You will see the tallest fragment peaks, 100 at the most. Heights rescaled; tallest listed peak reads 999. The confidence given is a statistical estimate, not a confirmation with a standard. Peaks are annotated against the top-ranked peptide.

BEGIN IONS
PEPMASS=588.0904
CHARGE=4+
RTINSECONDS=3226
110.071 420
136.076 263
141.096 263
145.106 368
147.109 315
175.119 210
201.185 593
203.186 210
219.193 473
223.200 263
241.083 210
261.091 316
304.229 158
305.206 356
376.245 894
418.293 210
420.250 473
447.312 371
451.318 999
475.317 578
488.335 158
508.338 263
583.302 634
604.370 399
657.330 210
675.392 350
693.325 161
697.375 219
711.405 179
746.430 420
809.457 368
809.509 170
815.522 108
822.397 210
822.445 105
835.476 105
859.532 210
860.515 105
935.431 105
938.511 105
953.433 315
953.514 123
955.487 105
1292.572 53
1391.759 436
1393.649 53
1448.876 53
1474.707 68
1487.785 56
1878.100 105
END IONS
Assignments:
- 451.318: y1 +K[+304.2054]
- 508.338: y2 +G
- 1391.759: y10
- 475.317: b2 +[+304.2054]-GL
- 604.370: b3 +E
- 675.392: b4 +A
- 746.430: b5 +A
- 859.532: b6 +L
- 110.071: Imm-H
- 136.076: Imm-Y
Rank 1: [+304.2054]-GLEAALVYVENAHVAGK[+304.2054] - confident, 99%
Theoretical neutral mass: 2348.3314 Da
Backbone bonds with an ion: 8 of 16
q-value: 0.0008
Protein match: Cytoskeleton-associated protein 5 (CKAP5, Q14008)
Residues: 68-84

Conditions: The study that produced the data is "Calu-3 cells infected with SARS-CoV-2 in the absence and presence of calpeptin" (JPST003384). The sample originates from Homo sapiens. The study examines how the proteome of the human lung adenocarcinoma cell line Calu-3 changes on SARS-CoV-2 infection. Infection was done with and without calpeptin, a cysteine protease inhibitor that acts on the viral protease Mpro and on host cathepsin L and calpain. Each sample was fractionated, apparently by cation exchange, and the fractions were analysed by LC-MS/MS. Sample conditions: strain: Calu-3; material: cells. Proteins were cut into peptides with trypsin. Tandem mass spectra were obtained on TripleTOF 5600.